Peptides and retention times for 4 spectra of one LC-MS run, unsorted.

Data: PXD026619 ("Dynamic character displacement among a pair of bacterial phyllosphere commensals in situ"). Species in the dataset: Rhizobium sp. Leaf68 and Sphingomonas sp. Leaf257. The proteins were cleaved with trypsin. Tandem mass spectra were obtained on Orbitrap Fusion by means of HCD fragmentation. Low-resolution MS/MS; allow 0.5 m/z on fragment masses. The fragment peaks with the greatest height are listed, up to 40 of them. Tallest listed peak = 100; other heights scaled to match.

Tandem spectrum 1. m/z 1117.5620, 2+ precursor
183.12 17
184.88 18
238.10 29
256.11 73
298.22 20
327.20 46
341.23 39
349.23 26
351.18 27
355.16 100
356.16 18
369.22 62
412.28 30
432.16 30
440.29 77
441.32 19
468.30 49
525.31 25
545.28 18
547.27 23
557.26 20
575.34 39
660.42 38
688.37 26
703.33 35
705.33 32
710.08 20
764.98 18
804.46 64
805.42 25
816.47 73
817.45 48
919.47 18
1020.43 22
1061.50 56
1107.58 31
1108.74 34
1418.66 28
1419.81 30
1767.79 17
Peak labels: a2 = 183.12, b3 = 298.22, a4 = 341.23, b4-H2O = 351.18, b4 = 369.22, y3 = 432.16, a5 = 440.29, b5 = 468.30, b6 = 525.31, y4 = 545.28, a7 = 660.42, b7 = 688.37, y13++ = 710.08, y14-H2O++ = 764.98, y7 = 804.46, y7 13C = 805.42, b8 = 816.47, b8 13C = 817.45, y8 = 919.47, y9 = 1020.43, y20++ = 1061.50, y10 = 1107.58, parent-H2O++ = 1108.74, y13 = 1418.66, y13 13C = 1419.81
Peptide matches:
  IPSAVGYQPTLSTDMGALQER - almost certain, 99%
Elution time: 76.7 minutes

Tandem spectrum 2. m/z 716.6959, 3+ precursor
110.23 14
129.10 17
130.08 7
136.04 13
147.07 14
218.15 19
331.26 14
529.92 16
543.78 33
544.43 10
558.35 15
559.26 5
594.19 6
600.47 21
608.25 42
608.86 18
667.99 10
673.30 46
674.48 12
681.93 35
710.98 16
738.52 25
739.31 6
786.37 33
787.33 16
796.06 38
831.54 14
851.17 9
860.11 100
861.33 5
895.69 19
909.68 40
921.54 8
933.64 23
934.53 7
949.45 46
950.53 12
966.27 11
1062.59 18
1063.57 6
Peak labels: y1-H2O = 129.10, imm. Y = 136.04, y1 = 147.07, y2 = 218.15, y3 = 331.26, b9++ = 543.78, y6 = 558.35, y6 13C = 559.26, y11++ = 600.47, b10++ = 608.25, b18+++ = 667.99, b6 or y7 = 673.30, b11++ or y12++ = 681.93, parent-H2O+++ = 710.98, y13++ or b12++ = 738.52, b7 = 786.37, b7 13C = 787.33, y14++ or b13++ = 796.06, b14++ = 831.54, b15-H2O++ = 851.17, b15++ = 860.11, b16++ = 909.68, a8 = 921.54, y9 = 933.64, y9 13C = 934.53, b8 = 949.45, b8 13C = 950.53, b17++ = 966.27, y10 = 1062.59, y10 13C = 1063.57
Peptide matches:
  TREGNDLYHEFLDAGVIAK - almost certain, 99%
Elution time: 80.6 minutes

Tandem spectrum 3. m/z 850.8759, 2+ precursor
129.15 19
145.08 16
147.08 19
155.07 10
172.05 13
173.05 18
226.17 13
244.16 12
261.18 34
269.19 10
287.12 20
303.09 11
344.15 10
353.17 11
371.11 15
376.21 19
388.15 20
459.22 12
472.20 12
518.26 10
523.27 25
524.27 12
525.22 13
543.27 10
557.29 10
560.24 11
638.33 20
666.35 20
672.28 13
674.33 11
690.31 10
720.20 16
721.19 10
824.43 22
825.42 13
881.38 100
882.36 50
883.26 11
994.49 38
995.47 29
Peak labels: y1-H2O = 129.15, a2 = 145.08, y1 = 147.08, b2-H2O = 155.07, b2 = 173.05, y2-NH3 = 244.16, y2 = 261.18, b3-H2O = 269.19, b3 = 287.12, b4 = 344.15, y3 = 376.21, b5 = 459.22, y4 = 523.27, y4 13C = 524.27, b6-NH3 = 543.27, b6 = 560.24, y5 = 638.33, b7-NH3 = 690.31, y7 = 824.43, y7 13C = 825.42, y8 = 881.38, y8 13C = 882.36, y9 = 994.49, y9 13C = 995.47
Peptide matches:
  ATNGDTFLGGEDFDNK - almost certain, 99%
Elution time: 57.5 minutes

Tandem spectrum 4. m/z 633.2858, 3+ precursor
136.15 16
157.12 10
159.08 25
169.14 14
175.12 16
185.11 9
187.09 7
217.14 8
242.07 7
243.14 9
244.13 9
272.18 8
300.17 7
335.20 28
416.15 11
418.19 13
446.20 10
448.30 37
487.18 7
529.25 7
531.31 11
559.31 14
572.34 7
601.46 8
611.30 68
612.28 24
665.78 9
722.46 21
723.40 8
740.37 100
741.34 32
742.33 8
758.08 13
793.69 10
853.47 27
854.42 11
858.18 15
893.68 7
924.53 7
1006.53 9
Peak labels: imm. Y = 136.15, y1-H2O = 157.12, imm. W = 159.08, y1 = 175.12, b3-H2O = 242.07, y2 = 335.20, a4 = 418.19, b4 = 446.20, y3 = 448.30, a5 = 531.31, b5 = 559.31, y4 = 611.30, y4 13C = 612.28, y5-H2O = 722.46, y5 = 740.37, y5 13C = 741.34, y6 = 853.47, y6 13C = 854.42, y7 = 924.53
Peptide matches:
  GSDWLGDQDAIEYLC(cam)R - almost certain, 99%
Elution time: 88.1 minutes